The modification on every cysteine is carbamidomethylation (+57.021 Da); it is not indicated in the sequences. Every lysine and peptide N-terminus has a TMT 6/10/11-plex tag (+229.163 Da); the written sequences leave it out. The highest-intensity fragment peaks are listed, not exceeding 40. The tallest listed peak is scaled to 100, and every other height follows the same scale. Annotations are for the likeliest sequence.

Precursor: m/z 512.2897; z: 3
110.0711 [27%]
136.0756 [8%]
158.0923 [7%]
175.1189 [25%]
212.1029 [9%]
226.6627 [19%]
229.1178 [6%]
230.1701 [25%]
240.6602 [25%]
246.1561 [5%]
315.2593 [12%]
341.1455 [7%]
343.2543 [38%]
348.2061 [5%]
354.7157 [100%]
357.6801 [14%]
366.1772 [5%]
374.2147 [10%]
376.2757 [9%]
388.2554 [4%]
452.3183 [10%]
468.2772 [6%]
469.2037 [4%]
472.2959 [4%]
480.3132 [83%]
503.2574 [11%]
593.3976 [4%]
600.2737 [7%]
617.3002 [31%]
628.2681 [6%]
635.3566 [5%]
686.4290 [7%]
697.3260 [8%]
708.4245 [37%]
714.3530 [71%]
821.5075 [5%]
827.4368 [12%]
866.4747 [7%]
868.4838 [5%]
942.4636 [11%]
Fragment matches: 110.0711 -> imm. H | 158.0923 -> y1-NH3 | 175.1189 -> y1 | 212.1029 -> int(PN) | 229.1178 -> int(ID) | 230.1701 -> tag ion | 240.6602 -> b2^2+ | 246.1561 -> y2 | 315.2593 -> a1 | 341.1455 -> int(PNE) | 343.2543 -> b1 | 354.7157 -> b4^2+ | 357.6801 -> y6^2+ | 366.1772 -> int(HID) | 374.2147 -> y3 | 452.3183 -> a2 | 469.2037 -> int(PNEQ) | 480.3132 -> b2 | 503.2574 -> y4 | 593.3976 -> b3 | 600.2737 -> y5-NH3 | 617.3002 -> y5 | 697.3260 -> y6-NH3 | 708.4245 -> b4 | 714.3530 -> y6 | 821.5075 -> b5 | 827.4368 -> y7 | 942.4636 -> y8
Ranked matches:
* IHIDLPNEQAR (0.99)
Theoretical neutral mass: 1533.8466 Da
Mass error: +0.4 ppm
Matched intensity: 88%
Bonds covered: 10 of 10
Protein match: 26S proteasome regulatory subunit 10B (Psmc6, A6KDZ6)
Location: 313-323
Organism: Rattus norvegicus
Precursor neutral mass: 1533.847 Da
Order taken from the database: none

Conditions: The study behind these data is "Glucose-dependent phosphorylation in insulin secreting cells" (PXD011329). The biological material was derived from Rattus norvegicus. Experimental condition: strain: INS-1E; material: cell lysate; medium: Krebs-Ringer bicarbonate HEPES buffer; multiplexed conditions: high glucose 16.7 mM and low glucose 2.5 mM at 5, 30 and 60 min. The digestion used trypsin. Instrument used: LTQ Orbitrap Elite.